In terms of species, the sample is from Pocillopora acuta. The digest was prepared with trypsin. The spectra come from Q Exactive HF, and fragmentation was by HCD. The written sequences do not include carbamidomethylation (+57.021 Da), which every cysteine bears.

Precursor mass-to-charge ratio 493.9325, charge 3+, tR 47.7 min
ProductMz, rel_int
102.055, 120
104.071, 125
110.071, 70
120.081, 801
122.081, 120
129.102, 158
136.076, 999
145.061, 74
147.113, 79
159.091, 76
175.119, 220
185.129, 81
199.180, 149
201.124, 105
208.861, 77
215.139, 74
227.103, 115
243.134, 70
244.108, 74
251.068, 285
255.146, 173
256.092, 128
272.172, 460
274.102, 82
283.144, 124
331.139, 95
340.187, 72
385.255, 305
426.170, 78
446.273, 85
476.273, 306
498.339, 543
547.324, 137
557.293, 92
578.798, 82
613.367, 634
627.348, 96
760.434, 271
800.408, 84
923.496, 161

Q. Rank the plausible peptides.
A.
#1 GSEIAVYFDLIPR, 99%

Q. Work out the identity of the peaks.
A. y1 = 175.119, y2 = 272.172, y3 = 385.255, y4 = 498.339, y5 = 613.367, y6 = 760.434, y7 = 923.496, b2 = 145.061, b3 = 274.102, b6 = 557.293, y2-17 = 255.146, b3-18 = 256.092, int IA = 185.129, int EI-28 = 215.139, int EI = 243.134, imm E = 102.055, imm F = 120.081, imm Y = 136.076

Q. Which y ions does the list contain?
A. y1, y2, y3, y4, y5, y6 and y7.

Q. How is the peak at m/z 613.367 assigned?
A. m/z 613.367 is identified as y5, representing the last 5 residues (DLIPR), charge 1+.

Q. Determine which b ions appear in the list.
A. b2, b3 and b6.

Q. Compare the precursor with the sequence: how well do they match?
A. m/z (calc) = 493.9329; error = -0.8 ppm.